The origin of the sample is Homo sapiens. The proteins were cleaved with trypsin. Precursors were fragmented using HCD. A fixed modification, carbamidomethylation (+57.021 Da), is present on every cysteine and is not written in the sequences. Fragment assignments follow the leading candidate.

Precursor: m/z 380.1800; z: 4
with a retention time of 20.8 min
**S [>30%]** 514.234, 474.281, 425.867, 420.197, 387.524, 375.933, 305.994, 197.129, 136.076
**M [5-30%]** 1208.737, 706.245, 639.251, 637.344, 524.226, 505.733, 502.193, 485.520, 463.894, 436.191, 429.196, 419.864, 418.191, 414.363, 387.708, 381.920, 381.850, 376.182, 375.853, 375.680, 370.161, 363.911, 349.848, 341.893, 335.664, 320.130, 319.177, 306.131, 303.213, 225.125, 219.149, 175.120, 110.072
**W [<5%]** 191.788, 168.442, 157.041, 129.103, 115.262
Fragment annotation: 175.120 [y(1) +R]; 303.213 [y(2) +K]; 474.281 [y(4) +GN]; 637.344 [y(5) +Y]; 319.177 [y(5)²⁺]; 387.708 [y(6)²⁺ +H]; 387.524 [y(9)³⁺ +DRD]; 425.867 [y(10)³⁺ +D]; 225.125 [b(2)-H2O]; 375.680 [precursor-H2O⁴⁺]; 375.933 [precursor-NH3⁴⁺]; 502.193 [internal-DDRD]; 524.226 [internal-DRDH]; 110.072 [H immonium]; 136.076 [Y immonium]; 376.182 [precursor-NH3⁴⁺ 13C]
Proposed peptides:
1. ELDDRDHYGNKR, very likely
Mods: none | Calculated monoisotopic mass: 1516.7019 Da | Precursor error: -7.2 ppm | Share of listed intensity explained: 51% | Taxon: Homo sapiens | Order not shown by the fragments: E1-L2, D4-D6, G9-N10